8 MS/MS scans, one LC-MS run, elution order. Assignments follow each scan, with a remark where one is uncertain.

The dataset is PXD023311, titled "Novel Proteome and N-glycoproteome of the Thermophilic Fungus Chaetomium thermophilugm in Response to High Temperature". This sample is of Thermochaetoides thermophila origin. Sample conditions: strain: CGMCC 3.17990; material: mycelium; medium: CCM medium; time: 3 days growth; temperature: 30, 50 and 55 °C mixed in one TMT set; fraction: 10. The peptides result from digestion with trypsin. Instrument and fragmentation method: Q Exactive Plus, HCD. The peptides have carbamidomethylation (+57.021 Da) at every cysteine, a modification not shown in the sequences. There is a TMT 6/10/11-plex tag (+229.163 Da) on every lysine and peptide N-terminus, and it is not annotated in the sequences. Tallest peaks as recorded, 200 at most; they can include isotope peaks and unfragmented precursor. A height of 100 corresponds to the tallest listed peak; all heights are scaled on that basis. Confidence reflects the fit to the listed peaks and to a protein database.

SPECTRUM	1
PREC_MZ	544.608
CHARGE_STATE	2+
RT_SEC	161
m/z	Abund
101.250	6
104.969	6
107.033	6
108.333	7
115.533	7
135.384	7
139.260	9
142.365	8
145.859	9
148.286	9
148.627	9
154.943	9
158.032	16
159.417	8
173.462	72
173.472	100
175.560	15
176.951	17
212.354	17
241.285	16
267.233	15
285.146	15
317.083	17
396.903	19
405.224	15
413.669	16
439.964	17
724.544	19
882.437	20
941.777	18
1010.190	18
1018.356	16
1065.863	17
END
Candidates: unknown

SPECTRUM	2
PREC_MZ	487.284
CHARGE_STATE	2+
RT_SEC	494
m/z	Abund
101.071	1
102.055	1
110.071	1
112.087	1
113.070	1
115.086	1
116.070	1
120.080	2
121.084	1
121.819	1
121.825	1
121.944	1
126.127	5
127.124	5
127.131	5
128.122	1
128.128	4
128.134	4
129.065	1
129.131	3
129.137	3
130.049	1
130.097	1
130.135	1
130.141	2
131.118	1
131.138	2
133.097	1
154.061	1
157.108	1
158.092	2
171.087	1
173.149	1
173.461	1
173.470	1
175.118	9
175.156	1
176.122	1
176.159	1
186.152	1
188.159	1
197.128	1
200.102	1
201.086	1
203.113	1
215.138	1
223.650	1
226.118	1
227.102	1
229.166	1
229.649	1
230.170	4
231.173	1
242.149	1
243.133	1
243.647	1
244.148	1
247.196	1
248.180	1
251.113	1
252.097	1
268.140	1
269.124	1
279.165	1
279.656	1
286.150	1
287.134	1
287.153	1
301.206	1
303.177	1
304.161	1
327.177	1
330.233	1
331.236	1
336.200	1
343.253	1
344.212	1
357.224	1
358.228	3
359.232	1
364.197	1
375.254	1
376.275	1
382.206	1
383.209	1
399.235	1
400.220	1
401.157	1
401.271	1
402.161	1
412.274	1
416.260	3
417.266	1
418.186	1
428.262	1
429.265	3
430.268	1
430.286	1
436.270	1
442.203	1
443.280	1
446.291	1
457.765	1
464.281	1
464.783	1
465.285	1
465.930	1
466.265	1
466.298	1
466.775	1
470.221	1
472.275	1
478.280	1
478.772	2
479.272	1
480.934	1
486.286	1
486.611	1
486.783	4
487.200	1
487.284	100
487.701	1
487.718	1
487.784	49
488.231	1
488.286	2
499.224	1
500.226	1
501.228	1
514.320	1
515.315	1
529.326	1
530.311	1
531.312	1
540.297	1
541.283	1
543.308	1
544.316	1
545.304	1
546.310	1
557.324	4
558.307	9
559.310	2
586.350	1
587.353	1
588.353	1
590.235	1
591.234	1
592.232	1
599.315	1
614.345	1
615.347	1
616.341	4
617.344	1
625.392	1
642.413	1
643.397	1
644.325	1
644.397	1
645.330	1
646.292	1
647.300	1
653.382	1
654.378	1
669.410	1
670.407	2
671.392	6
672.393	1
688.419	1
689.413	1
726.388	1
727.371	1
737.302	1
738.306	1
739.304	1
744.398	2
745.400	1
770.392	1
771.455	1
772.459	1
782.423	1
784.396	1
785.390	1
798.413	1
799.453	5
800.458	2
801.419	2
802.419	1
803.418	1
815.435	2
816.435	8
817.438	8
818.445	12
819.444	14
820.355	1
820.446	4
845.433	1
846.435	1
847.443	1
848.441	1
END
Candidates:
1. AGAQLER | very low
2. AAGQLER | very low
The order of two neighbouring residues is in doubt.
Matched peaks (first sequence):
* 101.071 = immonium Q
* 102.055 = immonium E
* 112.087 = immonium R-NH3
* 126.127 = tag reporter
* 127.124 = tag reporter
* 127.131 = tag reporter
* 128.122 = tag reporter
* 128.128 = tag reporter
* 128.134 = tag reporter
* 129.131 = tag reporter
* 129.137 = tag reporter
* 130.135 = tag reporter
* 130.141 = tag reporter
* 131.138 = tag reporter
* 157.108 = y1-H2O
* 158.092 = y1-NH3
* 175.118 = y1
* 176.122 = y1 M+1
* 230.170 = cleaved tag
* 231.173 = cleaved tag M+1
* 286.150 = y2-H2O
* 287.134 = y2-NH3
* 287.153 = y2-H2O M+1
* 301.206 = b1
* 304.161 = y2
* 330.233 = a2
* 331.236 = a2 M+1
* 358.228 = b2
* 359.232 = b2 M+1
* 399.235 = y3-H2O
* 400.220 = y3-NH3
* 401.271 = a3
* 429.265 = b3
* 430.268 = b3 M+1
* 478.280 = precursor-H2O^2
* 478.772 = precursor-NH3^2
* 479.272 = precursor-NH3^2 M+1
* 487.284 = precursor^2
* 487.784 = precursor^2 M+1
* 488.286 = precursor^2 M+2
* 529.326 = a4
* 540.297 = b4-NH3
* 545.304 = y4
* 546.310 = y4 M+1
* 557.324 = b4
* 599.315 = y5-NH3
* 616.341 = y5
* 617.344 = y5 M+1
* 642.413 = a5
* 653.382 = b5-NH3
* 670.407 = b5
* 771.455 = a6
* 772.459 = a6 M+1
* 782.423 = b6-NH3
* 799.453 = b6
* 800.458 = b6 M+1

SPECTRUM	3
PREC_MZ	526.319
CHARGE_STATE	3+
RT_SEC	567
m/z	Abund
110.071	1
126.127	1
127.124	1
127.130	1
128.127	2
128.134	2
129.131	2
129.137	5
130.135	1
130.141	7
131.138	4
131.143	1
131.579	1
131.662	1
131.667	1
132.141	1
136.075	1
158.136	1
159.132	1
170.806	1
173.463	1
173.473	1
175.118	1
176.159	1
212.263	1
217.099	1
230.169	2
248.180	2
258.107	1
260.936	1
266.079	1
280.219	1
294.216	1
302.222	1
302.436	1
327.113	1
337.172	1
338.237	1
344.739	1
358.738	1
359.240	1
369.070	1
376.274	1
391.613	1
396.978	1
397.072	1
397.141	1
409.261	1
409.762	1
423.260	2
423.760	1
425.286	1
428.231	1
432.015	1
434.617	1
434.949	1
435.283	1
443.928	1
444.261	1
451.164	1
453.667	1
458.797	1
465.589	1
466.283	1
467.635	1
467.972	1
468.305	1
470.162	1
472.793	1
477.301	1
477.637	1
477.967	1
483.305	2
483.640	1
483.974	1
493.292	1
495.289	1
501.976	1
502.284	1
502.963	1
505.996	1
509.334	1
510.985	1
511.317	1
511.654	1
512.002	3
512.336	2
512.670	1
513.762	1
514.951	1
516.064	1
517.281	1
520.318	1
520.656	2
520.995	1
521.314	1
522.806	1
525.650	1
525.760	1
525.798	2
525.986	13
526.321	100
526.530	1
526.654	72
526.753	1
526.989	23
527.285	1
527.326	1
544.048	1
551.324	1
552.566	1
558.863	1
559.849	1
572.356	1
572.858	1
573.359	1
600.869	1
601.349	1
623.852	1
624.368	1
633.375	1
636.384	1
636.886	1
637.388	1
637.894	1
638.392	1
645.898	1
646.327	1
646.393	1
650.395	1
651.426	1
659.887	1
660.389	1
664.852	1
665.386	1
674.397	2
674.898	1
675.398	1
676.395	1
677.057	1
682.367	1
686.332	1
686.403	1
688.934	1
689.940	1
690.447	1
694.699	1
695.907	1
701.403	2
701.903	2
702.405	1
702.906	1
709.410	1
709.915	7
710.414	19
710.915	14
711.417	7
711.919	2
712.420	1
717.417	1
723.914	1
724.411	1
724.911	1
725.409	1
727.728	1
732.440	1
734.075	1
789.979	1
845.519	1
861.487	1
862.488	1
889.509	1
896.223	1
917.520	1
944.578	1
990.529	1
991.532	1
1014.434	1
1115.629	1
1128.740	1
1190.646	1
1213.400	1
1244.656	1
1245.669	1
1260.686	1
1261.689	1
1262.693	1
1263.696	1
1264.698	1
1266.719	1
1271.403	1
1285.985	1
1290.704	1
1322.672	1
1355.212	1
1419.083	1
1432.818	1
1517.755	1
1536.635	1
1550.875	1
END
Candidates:
1. KEEVKQE | low
Matched peaks:
* 126.127 = tag reporter
* 127.124 = tag reporter
* 127.130 = tag reporter
* 128.127 = tag reporter
* 128.134 = tag reporter
* 129.131 = tag reporter
* 129.137 = tag reporter
* 130.135 = tag reporter
* 130.141 = tag reporter
* 131.138 = tag reporter
* 131.143 = tag reporter
* 230.169 = cleaved tag
* 258.107 = y2-H2O
* 294.216 = b1^2
* 358.738 = b2^2
* 359.240 = b2^2 M+1
* 423.260 = b3^2
* 423.760 = b3^2 M+1
* 472.793 = b4^2
* 520.318 = precursor-H2O^3
* 526.321 = precursor^3
* 526.654 = precursor^3 M+1
* 526.989 = precursor^3 M+2
* 527.326 = precursor^3 M+3
* 633.375 = y3
* 651.426 = b5^2
* 732.440 = y4
* 845.519 = b3
* 861.487 = y5
* 862.488 = y5 M+1
* 944.578 = b4
* 990.529 = y6
* 991.532 = y6 M+1

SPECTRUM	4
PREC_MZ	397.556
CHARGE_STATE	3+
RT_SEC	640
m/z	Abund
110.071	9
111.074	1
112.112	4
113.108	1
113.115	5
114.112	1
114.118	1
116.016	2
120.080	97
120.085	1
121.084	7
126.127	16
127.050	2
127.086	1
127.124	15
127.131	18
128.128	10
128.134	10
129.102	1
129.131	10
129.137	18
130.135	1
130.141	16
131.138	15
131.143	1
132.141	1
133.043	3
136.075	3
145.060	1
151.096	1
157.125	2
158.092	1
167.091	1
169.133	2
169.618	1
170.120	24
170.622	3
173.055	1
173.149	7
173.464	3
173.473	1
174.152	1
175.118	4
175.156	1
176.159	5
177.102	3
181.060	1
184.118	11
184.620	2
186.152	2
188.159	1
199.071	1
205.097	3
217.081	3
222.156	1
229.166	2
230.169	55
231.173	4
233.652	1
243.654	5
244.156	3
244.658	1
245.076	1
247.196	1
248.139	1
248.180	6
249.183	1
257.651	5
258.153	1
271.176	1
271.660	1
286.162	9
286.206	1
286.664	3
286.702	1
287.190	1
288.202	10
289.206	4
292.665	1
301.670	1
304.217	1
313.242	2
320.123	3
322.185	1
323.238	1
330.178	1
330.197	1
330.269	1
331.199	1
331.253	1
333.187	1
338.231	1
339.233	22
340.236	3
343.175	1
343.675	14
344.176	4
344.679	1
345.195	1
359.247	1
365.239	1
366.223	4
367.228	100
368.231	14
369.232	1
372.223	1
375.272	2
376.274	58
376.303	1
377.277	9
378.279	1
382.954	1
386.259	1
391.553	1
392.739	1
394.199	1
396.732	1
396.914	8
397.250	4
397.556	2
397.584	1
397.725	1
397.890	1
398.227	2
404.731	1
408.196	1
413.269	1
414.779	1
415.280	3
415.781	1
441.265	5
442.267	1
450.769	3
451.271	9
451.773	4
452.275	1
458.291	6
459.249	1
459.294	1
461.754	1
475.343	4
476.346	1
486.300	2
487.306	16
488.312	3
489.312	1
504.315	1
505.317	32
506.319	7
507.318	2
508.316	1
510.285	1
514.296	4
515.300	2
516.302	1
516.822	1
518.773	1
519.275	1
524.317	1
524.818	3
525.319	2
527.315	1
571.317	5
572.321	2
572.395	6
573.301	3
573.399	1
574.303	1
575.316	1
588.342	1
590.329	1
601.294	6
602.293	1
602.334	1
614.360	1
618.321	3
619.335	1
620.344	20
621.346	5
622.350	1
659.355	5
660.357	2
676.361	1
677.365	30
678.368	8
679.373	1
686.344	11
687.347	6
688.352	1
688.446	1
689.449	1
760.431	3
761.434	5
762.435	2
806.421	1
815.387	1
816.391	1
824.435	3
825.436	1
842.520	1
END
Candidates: not identified

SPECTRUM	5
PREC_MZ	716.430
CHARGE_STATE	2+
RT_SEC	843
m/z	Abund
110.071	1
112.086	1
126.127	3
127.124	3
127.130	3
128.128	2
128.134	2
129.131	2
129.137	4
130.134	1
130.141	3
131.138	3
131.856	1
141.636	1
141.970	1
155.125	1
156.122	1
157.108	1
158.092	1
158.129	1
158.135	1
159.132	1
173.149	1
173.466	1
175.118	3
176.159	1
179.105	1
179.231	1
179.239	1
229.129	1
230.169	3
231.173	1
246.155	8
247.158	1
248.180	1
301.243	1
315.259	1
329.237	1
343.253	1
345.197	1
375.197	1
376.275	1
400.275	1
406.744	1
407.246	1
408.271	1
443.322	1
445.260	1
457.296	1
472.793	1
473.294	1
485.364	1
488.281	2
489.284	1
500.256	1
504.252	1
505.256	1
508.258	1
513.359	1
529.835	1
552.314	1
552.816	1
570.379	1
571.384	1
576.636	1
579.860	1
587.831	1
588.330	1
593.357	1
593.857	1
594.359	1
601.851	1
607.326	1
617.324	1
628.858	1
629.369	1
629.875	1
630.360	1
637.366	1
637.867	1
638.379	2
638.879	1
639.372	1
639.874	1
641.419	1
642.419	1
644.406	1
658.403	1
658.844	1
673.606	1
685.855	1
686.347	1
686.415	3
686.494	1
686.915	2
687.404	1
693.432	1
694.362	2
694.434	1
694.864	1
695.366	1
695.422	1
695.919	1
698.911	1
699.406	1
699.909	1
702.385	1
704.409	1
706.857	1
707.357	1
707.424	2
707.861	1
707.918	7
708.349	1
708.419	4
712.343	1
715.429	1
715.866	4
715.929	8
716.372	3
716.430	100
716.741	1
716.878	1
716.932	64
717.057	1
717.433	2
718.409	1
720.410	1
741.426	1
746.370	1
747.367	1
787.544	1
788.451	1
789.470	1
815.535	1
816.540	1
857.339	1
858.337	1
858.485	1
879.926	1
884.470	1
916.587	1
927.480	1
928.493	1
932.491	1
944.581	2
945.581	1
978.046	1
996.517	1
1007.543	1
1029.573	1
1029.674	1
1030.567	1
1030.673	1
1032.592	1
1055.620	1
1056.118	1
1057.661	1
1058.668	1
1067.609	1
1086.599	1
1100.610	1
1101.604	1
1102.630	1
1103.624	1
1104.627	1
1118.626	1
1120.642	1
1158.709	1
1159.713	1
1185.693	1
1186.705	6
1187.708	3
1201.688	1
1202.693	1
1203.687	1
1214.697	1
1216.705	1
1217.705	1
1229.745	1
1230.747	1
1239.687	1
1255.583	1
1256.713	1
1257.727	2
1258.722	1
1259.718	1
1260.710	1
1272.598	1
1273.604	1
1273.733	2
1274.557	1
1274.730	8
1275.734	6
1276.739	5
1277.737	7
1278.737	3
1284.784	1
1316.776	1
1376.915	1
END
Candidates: none found

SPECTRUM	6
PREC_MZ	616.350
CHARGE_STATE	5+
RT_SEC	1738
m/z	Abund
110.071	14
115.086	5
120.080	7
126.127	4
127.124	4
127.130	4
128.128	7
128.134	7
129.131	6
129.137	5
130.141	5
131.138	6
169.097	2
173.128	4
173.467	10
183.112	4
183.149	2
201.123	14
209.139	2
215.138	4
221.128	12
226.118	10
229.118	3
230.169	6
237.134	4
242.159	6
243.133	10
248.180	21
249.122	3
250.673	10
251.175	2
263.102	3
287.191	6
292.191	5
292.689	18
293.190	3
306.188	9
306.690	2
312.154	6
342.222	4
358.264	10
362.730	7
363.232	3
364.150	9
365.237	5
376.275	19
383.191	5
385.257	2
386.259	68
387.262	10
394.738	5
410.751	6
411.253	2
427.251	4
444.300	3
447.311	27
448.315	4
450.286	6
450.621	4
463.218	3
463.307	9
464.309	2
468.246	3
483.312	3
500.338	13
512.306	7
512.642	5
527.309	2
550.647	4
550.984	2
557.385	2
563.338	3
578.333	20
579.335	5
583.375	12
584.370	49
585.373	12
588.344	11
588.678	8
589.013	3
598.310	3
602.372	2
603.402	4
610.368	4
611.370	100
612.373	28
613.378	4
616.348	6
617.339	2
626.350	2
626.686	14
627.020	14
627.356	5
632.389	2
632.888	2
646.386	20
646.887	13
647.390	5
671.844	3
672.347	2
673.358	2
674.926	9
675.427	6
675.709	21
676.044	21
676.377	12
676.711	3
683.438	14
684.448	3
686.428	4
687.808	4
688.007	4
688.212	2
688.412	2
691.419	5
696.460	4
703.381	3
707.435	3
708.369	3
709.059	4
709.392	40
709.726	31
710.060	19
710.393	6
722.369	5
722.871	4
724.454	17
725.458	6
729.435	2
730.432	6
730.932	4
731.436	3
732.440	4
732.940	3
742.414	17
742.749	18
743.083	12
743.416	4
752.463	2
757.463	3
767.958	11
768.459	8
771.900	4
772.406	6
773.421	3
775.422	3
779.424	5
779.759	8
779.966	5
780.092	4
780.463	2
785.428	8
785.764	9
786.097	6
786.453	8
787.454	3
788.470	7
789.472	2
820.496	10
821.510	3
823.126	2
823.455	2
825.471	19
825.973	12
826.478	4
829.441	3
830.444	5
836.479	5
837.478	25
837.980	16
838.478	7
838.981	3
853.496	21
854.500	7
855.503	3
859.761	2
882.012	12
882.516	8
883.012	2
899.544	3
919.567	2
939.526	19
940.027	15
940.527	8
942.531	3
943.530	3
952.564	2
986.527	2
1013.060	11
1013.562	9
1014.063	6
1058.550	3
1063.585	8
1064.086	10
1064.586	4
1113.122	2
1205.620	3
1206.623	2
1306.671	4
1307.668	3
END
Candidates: not identified

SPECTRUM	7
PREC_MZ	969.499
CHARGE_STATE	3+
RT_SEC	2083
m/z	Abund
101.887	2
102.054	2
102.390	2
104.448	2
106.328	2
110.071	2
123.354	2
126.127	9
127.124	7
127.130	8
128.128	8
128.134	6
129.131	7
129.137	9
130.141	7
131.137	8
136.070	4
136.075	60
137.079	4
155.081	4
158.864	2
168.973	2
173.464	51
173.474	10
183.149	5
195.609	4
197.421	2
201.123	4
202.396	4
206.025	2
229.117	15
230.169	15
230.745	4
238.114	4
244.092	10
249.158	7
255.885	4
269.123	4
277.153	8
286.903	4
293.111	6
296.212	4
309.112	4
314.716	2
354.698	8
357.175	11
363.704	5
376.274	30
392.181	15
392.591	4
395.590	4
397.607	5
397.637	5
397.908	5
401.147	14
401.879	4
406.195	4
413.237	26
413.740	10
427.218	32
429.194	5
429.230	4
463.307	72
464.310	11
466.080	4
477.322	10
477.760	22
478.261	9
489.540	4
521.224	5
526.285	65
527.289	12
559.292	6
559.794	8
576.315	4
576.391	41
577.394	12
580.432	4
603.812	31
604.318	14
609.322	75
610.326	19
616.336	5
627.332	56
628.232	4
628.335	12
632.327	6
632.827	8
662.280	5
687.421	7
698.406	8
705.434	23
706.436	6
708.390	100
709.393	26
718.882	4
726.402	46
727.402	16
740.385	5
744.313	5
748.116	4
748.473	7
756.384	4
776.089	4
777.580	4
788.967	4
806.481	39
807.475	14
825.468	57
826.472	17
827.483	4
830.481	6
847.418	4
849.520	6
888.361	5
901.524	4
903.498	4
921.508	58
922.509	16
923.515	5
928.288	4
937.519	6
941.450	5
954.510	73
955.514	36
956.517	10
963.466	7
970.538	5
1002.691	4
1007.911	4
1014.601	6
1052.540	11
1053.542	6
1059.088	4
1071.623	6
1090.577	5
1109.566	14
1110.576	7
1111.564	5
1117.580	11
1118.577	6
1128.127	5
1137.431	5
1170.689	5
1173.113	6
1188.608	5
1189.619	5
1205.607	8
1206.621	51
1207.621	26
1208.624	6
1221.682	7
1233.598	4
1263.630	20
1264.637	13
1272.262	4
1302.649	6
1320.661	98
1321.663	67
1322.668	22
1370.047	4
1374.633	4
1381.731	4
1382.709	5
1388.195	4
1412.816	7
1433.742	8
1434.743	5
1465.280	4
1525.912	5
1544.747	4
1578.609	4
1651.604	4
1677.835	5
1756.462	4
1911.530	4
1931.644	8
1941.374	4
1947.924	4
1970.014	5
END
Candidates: unidentified

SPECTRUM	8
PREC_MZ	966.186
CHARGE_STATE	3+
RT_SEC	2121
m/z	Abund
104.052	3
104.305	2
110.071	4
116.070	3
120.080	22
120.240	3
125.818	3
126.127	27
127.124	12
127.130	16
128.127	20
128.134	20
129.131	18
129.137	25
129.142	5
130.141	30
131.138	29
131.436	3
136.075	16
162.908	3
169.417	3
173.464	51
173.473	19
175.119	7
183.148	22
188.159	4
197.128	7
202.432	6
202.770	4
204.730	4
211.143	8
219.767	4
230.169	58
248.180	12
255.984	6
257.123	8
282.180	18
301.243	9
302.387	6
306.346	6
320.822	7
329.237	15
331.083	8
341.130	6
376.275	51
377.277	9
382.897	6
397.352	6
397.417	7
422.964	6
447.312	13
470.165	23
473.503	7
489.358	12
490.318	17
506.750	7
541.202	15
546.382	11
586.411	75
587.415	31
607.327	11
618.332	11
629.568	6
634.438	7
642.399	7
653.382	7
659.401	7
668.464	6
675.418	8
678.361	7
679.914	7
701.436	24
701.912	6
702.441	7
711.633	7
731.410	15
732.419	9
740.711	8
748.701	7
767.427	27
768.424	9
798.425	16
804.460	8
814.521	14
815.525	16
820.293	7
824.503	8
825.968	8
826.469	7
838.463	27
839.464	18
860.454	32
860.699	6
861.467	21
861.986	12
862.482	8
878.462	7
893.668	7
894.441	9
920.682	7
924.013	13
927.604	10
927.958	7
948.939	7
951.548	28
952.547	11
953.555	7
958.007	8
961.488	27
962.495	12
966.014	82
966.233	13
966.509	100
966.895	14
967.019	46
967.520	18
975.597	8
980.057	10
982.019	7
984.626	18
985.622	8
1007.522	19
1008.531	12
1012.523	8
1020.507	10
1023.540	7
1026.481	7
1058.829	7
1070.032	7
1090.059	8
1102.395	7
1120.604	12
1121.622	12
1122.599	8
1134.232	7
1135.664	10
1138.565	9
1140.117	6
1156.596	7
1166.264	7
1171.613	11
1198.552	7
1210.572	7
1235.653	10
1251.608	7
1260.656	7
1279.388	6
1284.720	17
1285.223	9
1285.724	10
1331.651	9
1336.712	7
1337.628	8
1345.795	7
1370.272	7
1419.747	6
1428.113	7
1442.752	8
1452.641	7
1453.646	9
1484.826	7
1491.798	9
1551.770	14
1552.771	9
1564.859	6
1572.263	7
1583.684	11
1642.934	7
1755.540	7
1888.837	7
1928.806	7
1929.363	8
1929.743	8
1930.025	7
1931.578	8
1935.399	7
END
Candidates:
1. ETSAIEFINTTDPIAILANYNK | high
Formula: C125[13C]8H212N28[15N]2O41
Matched peaks:
* 120.080 = immonium F
* 126.127 = tag reporter
* 127.124 = tag reporter
* 127.130 = tag reporter
* 128.127 = tag reporter
* 128.134 = tag reporter
* 129.131 = tag reporter
* 129.137 = tag reporter
* 129.142 = tag reporter
* 130.141 = tag reporter
* 131.138 = tag reporter
* 136.075 = immonium Y
* 230.169 = cleaved tag
* 282.180 = internal PIA
* 376.275 = y1
* 377.277 = y1 M+1
* 490.318 = y2
* 618.332 = b4
* 653.382 = y3
* 731.410 = b5
* 732.419 = b5 M+1
* 767.427 = y4
* 768.424 = y4 M+1
* 838.463 = y5
* 839.464 = y5 M+1
* 860.454 = b6
* 951.548 = y6
* 952.547 = y6 M+1
* 953.555 = y6 M+2
* 1007.522 = b7
* 1008.531 = b7 M+1
* 1120.604 = b8
* 1135.664 = y8
* 1140.117 = y18^2
* 1345.795 = y10
* 1551.770 = b12
* 1552.771 = b12 M+1